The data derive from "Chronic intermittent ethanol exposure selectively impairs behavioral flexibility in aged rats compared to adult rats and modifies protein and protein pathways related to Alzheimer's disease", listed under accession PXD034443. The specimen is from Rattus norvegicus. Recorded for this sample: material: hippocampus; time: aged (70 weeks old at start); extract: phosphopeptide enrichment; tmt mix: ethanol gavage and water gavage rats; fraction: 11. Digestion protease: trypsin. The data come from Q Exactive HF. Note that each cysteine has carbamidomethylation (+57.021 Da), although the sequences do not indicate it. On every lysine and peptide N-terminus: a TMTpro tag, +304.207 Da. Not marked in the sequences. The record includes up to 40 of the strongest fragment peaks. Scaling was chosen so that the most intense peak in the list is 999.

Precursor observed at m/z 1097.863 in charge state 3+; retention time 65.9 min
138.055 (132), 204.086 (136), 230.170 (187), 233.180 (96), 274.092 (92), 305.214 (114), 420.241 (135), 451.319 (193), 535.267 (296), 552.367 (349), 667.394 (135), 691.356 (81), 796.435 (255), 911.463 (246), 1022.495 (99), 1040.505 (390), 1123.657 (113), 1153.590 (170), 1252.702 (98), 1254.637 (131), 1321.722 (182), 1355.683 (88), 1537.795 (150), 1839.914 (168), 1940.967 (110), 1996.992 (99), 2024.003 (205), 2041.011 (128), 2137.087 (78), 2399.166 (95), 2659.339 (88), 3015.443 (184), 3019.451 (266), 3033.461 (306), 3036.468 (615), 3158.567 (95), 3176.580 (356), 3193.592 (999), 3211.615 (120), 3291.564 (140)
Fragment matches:
- intact tag, 305.214
- y1, 451.319
- y2, 552.367
- y3, 667.394
- y4, 796.435
- y5, 911.463
- y6-H2O, 1022.495
- y6, 1040.505
- y7, 1153.590
- y8, 1254.637
- b7-NH3, 1321.722
- y9, 1355.683
- b9-NH3, 1537.795
Rank 1: NDGVKESSES[+79.9663]TNTTIEDEDTK [0.50]; else NDGVKESSEST[+79.9663]NTTIEDEDTK [0.20]; else NDGVKESS[+79.9663]ESTNTTIEDEDTK [0.15]
From protein: Calcium/calmodulin-dependent protein kinase type II subunit alpha (Camk2a, P11275)
Location: 324-344
Measured neutral mass: 3290.567 Da